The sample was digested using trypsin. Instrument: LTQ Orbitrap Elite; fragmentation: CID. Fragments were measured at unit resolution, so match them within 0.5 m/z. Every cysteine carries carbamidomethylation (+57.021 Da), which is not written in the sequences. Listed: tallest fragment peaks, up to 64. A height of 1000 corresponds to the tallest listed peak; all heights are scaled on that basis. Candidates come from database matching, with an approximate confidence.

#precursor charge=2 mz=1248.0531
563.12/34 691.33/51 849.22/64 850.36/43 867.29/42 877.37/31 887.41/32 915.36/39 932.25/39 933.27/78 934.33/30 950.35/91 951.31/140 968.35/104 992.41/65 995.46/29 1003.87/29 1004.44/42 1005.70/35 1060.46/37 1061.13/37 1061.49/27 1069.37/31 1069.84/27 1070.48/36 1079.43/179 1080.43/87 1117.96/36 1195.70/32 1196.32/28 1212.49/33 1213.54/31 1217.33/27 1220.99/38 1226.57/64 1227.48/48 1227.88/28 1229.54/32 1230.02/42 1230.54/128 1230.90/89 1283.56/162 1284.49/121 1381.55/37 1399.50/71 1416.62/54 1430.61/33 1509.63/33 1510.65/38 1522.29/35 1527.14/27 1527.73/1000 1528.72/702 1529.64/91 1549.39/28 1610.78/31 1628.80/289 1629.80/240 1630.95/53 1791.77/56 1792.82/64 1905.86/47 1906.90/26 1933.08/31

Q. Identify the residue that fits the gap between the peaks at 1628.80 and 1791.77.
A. The match is tyrosine (Y): gap 162.97, residue mass 163.06.

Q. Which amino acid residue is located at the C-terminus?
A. The residue is lysine (K).

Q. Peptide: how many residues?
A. 21 residues long.

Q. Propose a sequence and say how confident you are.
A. EDIMTNYTPFGFSDWQTEVSK
Conf.: confident

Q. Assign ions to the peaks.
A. 691.33 -> y6, 867.29 -> b7, 877.37 -> y7, 950.35 -> b8-H2O, 951.31 -> b8-NH3, 968.35 -> b8, 992.41 -> y8, 1079.43 -> y9, 1080.43 -> y9 isotope, 1212.49 -> b10, 1213.54 -> b10 isotope, 1226.57 -> y10, 1227.48 -> y10 isotope, 1283.56 -> y11, 1284.49 -> y11 isotope, 1399.50 -> b12-NH3, 1416.62 -> b12, 1430.61 -> y12, 1509.63 -> y13-H2O, 1510.65 -> y13-NH3, 1527.73 -> y13, 1528.72 -> y13 isotope, 1610.78 -> y14-H2O, 1628.80 -> y14, 1629.80 -> y14 isotope, 1791.77 -> y15, 1792.82 -> y15 isotope, 1905.86 -> y16, 1906.90 -> y16 isotope